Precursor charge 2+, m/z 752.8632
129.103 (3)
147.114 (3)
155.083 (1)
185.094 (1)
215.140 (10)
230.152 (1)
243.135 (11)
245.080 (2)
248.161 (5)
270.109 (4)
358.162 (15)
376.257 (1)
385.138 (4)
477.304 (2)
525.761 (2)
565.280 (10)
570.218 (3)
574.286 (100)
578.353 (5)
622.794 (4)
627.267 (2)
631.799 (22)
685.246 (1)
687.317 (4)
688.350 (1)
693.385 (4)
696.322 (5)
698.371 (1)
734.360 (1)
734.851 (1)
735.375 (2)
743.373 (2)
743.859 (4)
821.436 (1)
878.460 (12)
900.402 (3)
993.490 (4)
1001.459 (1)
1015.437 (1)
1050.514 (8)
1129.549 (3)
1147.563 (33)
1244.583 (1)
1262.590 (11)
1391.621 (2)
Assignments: 574.286 y11^2 | 1147.563 y11 | 631.799 y12^2 | 358.162 b3 | 878.460 y8 | 1262.590 y12 | 243.135 b2 | 565.280 y11-18^2 | 215.140 a2 | 1050.514 y10 | 248.161 y2 | 696.322 y13^2 | 578.353 y5 | 270.109 internal DPG | 993.490 y9 | 693.385 y6 | 622.794 y12-18^2 | 743.859 parent-18^2 | 687.317 y13-18^2 | 385.138 internal DPGD | 129.103 y1-18 | 570.218 internal PGDGQD | 147.114 y1 | 1129.549 y11-18 | 525.761 y10^2 | 627.267 b6 | 477.304 y4 | 245.080 internal ED | 230.152 y2-18 | 376.257 y3 | 821.436 y7 | 1244.583 y12-18 | 155.083 internal PG
Plausible peptides:
  IEDPGDGQDTTKTK (99%)
PTMs: none | Chemical formula: C61H101N17O27 | Monoisotopic mass: 1503.7053 Da | Mass error: +4.4 ppm | Intensity explained: 94% | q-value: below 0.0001 | From protein: endopeptidase La (DVU_1893, Q72AU7) | Location: 401-414 | Measured neutral mass: 1503.712 Da | Stretches of unproven order: none

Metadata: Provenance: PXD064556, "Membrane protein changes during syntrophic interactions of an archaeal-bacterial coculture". Species listed for the study: Nitratidesulfovibrio vulgaris str. Hildenborough and Methanococcus maripaludis S2. The study examines how membrane proteins change when the methanogenic archaeon Methanococcus maripaludis grows in syntrophic coculture with the bacterium Desulfovibrio vulgaris. Monocultures of each partner and cocultures were grown anaerobically in CCMA medium to stationary phase, in 5 biological replicates each, and analysed by label-free proteomics. Experimental condition: material: whole cells; medium: CCMA medium, anaerobic, 37 °C; time: stationary phase. The enzyme used for digestion was trypsin. The peptide ions were fragmented by HCD; the mass spectrometer was Orbitrap Exploris 480.